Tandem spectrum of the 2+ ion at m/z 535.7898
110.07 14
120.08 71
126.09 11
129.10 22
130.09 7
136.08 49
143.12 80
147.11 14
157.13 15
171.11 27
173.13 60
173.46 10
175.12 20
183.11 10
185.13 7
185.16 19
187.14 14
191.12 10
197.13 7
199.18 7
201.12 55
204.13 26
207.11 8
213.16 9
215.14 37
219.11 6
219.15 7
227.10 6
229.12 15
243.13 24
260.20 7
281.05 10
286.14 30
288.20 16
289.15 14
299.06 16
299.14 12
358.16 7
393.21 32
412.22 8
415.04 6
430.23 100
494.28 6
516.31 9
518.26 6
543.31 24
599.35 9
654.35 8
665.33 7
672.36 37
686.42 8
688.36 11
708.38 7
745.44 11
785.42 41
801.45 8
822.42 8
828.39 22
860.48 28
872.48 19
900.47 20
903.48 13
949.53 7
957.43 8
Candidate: GLDIEIPEGK
Match confidence: almost certain
Alternatives: nothing close
Calculated monoisotopic mass: 1069.5655 Da
Explained intensity: 33%
Bond coverage: 7 of 9
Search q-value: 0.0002
Neutral mass: 1069.565 Da
Matched peaks:
- y1-H2O, 129.10
- y1-NH3, 130.09
- a2, 143.12
- y1, 147.11
- b2, 171.11
- y2, 204.13
- b3, 286.14
- DIE internal, 358.16
- y4-H2O, 412.22
- y4, 430.23
- y5, 543.31
- y6-H2O, 654.35
- y6, 672.36
- y8, 900.47

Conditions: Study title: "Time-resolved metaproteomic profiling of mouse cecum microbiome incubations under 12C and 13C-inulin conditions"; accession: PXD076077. The protease used was trypsin. Instrument: Orbitrap Fusion; fragmentation: HCD.